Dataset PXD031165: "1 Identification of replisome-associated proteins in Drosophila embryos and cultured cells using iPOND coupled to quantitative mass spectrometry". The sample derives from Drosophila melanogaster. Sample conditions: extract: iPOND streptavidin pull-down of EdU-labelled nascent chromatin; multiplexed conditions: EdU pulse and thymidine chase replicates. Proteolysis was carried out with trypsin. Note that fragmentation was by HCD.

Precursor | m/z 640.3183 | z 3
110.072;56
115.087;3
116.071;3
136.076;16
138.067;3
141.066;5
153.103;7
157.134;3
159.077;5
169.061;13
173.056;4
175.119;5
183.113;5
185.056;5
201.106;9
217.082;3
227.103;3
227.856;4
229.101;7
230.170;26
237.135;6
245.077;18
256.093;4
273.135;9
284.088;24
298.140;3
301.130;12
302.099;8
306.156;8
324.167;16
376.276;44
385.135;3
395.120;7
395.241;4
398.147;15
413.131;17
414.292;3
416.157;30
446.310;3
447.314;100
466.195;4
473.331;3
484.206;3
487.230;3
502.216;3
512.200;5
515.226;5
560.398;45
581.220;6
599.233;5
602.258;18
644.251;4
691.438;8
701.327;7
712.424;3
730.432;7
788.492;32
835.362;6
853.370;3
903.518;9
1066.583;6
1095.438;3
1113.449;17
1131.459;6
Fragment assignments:
- 376.28: y1
- 447.31: y2
- 560.40: y3
- 691.44: y4
- 788.49: y5
- 903.52: y6
- 1066.58: y7
- 302.10: b3
- 853.37: b8
- 1131.46: b10
- 169.06: b2-H2O
- 284.09: b3-H2O
- 413.13: b4-H2O
- 512.20: b5-H2O
- 599.23: b6-H2O
- 835.36: b8-H2O
- 1113.45: b10-H2O
- 159.08: a2
- 173.06: int. GD
- 201.11: int. PM-CO
- 217.08: int. DE-CO
- 229.10: int. PM
- 237.14: int. VH
- 245.08: int. DE
- 273.14: int. HY-CO
- 301.13: int. HY
- 306.16: int. SVH-H2O
- 324.17: int. SVH
- 416.16: int. HYD
- 487.23: int. SVHY
- 515.23: int. VHYD
- 110.07: H immonium
- 136.08: Y immonium
- 230.17: whole tag
Best hit: EGDEVSVHYDPMIAK(tmt) - high
Formula: C81[13C]4H132N19[15N]O28S | Mass error: -0.8 ppm | Share of listed intensity explained: 80% | Cleavages seen: 8 of 14 | Source protein: GM14617p (Mccc1, Q9V9T5) | Residues: 401-415 | Neutral mass: 1917.933 Da | Order not fixed by the main ion series: E1-D3, E4-H8